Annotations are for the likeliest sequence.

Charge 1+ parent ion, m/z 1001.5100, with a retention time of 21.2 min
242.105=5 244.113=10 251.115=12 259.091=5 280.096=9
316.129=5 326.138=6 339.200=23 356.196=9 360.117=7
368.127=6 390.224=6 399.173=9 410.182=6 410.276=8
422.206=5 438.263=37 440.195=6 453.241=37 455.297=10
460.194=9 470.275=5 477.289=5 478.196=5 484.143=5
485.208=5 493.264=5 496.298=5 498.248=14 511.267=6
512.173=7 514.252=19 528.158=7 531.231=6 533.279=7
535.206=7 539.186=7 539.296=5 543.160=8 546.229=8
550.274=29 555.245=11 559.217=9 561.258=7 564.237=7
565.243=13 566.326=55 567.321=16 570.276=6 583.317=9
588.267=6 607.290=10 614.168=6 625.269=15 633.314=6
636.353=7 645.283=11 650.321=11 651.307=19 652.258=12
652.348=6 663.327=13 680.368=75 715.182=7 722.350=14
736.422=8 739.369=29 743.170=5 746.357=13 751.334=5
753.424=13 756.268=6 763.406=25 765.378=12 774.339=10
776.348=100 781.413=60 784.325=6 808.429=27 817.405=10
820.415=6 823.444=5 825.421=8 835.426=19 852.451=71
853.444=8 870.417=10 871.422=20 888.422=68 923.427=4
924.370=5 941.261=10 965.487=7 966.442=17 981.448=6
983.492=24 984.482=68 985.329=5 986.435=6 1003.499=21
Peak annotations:
339.200  b3
356.196  QVQ internal
410.276  a4
438.263  b4
453.241  PQVQ internal
546.229  y5-H2O
564.237  y5
566.326  b5
567.321  b5 isotope
680.368  b6
753.424  a7
763.406  b7-H2O
774.339  y7-NH3
781.413  b7
835.426  b8-NH3
852.451  b8
853.444  b8 isotope
870.417  y8-H2O
888.422  y8
983.492  prec-H2O
984.482  prec-NH3
Best candidate: LPQVQNTAM 99%
Mods: none
Elemental formula: C42H72N12O14S
Error: +1.6 ppm
Explained intensity: 44%
Bonds covered: 7 of 8
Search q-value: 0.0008
Species: Homo sapiens
Observed mass: 1000.503 Da
Order taken from the database: P2-Q3

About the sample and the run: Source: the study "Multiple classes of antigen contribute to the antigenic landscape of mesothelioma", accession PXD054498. Source organism: Homo sapiens. Experimental condition: material: pleural effusion cells; clinical group: epithelioid malignant pleural mesothelioma; extract: HLA class I peptides (W6/32 immunoprecipitation). The samples were not digested with a protease. The peptides were measured on Bruker Daltonics timsTOF series.